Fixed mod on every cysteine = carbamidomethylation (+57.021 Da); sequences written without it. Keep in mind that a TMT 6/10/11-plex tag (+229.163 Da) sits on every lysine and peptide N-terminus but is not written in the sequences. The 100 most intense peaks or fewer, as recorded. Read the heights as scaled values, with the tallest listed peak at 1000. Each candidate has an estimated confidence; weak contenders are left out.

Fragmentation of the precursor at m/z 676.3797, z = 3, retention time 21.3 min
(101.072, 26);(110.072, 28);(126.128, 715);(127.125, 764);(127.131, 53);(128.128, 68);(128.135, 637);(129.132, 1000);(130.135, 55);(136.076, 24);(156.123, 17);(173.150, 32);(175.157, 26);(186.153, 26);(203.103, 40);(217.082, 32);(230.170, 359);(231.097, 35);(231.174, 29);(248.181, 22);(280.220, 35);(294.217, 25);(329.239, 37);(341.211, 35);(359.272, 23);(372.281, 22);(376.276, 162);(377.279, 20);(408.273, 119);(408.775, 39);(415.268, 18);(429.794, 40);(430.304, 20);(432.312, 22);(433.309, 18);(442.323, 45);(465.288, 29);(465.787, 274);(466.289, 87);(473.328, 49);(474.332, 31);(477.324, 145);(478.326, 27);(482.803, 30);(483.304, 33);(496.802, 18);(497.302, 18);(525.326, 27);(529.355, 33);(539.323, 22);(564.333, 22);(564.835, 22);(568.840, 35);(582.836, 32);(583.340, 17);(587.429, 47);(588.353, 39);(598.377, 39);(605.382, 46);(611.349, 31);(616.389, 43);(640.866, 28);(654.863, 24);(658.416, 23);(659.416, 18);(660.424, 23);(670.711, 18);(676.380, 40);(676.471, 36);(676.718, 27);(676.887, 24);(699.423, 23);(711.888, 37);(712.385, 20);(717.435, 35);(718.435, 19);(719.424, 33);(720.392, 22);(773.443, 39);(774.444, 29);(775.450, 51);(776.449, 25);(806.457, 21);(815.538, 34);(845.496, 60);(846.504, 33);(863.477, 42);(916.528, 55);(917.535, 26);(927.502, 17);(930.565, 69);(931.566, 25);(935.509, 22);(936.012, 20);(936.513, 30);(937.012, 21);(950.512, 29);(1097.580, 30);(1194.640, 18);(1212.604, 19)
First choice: KLDDFSGSNQTK
Certainty: 99%
PTMs: only the fixed ones
Precursor mass error: -6.4 ppm
Cleavages seen: 10 of 11
Taxon: Danio rerio
Observed mass: 2026.117 Da
Order not fixed by the main ion series: L2-D3
Labelled peaks: reporter ion = 129.132, reporter ion = 127.125, reporter ion = 126.128, reporter ion = 128.135, tag ion = 230.170, b4++ = 465.787, y1+ = 376.276, y2+ = 477.324, b3++ = 408.273, b4++ M+1 = 466.289, b4+ = 930.565, reporter ion = 128.128, reporter ion = 130.135, reporter ion = 127.131, b1+ = 587.429, y3+ = 605.382, y6+ = 863.477, p+++ = 676.380, b3++ M+1 = 408.775, y3-NH3+ = 588.353, b9++ = 711.888, b3+ = 815.538, y4+ = 719.424, b6++ = 582.836, b7++ = 611.349, y8+ = 1097.580, y7+ = 950.512, tag ion M+1 = 231.174, p+++ M+1 = 676.718, y2+ M+1 = 478.326, immonium Q = 101.072, b1++ = 294.217, b4+ M+1 = 931.566, b8++ = 654.863, b5++ = 539.323, y5+ = 806.457, b9++ M+1 = 712.385, y1+ M+1 = 377.279, y9+ = 1212.604, p-NH3+++ = 670.711, b6++ M+1 = 583.340

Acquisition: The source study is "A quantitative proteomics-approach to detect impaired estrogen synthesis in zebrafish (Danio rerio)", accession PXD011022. The analysed material came from Danio rerio. enzyme=trypsin. Source instrument: Q Exactive.